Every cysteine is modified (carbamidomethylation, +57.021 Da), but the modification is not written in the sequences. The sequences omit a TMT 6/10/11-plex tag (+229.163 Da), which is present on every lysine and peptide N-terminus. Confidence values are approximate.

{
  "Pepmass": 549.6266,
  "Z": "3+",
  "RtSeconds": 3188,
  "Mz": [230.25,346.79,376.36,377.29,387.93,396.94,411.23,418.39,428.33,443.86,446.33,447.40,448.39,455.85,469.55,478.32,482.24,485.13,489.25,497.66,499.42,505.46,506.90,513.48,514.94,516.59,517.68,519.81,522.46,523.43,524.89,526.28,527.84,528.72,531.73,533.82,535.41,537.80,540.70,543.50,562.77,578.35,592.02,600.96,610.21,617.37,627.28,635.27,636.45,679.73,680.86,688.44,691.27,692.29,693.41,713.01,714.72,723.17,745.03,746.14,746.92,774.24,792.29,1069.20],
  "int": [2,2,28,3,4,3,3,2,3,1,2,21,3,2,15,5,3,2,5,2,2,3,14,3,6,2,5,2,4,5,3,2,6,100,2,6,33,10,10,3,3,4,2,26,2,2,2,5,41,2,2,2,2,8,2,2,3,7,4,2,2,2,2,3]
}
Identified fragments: y1 +K at 376.36, y2 +A at 447.40, y3 +M at 578.35, y4 +G at 635.27, y5 +G at 692.29, y8^2 +VTY at 528.72, b6 at 792.29, b6^2 at 396.94, b7^2 +Y at 478.32, b8^2 +G at 506.90, b9^2 +G at 535.41, b10^2 +M at 600.96, b11^2 +A at 636.45, y4-H2O at 617.37, y1 13C at 377.29, y2 13C at 448.39, y5 13C at 693.41
What it could be:
1) GGTM(ox)VTYGGMAK [very high]
Mods: oxidation on M4; Formula: C65[13C]8H121N15[15N]2O21S2; Monoisotopic mass: 1645.8573 Da; Mass error: +0.4 ppm; Intensity explained: 65%; Protein match: Enoyl-[acyl-carrier-protein] reductase, mitochondrial (MECR, Q9BV79); Residues whose order the peaks leave open: G1-M4, V5-T6

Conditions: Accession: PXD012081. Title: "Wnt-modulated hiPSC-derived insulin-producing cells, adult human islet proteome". The sample derives from Homo sapiens. Recorded for this sample: run type: fraction series; material: hiPSC-derived pancreatic endocrine cells and adult pancreatic islets (mixed in TMT pool); extract: basic pH reversed-phase peptide fraction. Proteolytic enzyme: trypsin. The instrument in this experiment was Orbitrap Fusion; ions were fragmented by CID. Fragment tolerance: 0.5 m/z.